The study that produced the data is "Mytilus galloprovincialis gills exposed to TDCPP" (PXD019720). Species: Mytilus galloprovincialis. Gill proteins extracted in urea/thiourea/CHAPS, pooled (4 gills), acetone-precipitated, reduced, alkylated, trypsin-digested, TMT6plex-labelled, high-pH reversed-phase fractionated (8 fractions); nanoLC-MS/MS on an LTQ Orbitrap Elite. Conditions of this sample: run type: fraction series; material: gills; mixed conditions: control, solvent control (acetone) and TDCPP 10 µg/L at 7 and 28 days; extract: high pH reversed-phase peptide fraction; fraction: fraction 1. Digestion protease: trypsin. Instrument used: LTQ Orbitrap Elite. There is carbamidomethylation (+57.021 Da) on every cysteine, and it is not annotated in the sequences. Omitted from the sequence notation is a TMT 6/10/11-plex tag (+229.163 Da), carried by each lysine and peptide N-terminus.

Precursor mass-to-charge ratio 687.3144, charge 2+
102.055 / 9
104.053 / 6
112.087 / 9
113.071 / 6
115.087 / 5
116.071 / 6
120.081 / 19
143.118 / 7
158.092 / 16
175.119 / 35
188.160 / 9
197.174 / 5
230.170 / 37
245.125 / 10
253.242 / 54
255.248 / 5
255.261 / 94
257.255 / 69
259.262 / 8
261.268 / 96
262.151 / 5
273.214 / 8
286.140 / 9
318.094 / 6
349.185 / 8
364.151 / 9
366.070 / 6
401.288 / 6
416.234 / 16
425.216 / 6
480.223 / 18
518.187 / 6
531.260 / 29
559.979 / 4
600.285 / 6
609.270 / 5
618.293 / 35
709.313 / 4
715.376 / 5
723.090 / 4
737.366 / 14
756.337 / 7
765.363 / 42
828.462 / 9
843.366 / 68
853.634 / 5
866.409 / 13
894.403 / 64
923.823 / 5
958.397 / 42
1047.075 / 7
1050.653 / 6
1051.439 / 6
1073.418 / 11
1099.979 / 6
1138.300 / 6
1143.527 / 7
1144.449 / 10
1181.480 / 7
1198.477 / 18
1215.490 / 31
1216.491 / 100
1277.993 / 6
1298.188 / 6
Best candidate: ADDSFEMSSR
Probability: 0.99
Lower-ranked matches: none found
Elemental formula: C53[13C]4H89N14[15N]O22S
Monoisotopic mass: 1372.6132 Da
Precursor mass error: +0.8 ppm
Matched intensity: 46%
Cleavages seen: 9 of 9
Protein's organism: Mytilus galloprovincialis
Measured neutral mass: 1372.614 Da
Order taken from the database: none
What each peak is: 102.06 [immonium E]; 104.05 [immonium M]; 112.09 [immonium R-NH3]; 120.08 [immonium F]; 158.09 [y1-NH3]; 175.12 [y1]; 230.17 [cleaved tag]; 245.13 [y2-NH3]; 262.15 [y2]; 273.21 [a1]; 318.09 [int DDS]; 349.19 [y3]; 364.15 [int SFE]; 416.23 [b2]; 480.22 [y4]; 531.26 [b3]; 600.29 [b4-H2O]; 609.27 [y5]; 618.29 [b4]; 737.37 [a5]; 756.34 [y6]; 765.36 [b5]; 843.37 [y7]; 866.41 [a6]; 894.40 [b6]; 958.40 [y8]; 1073.42 [y9]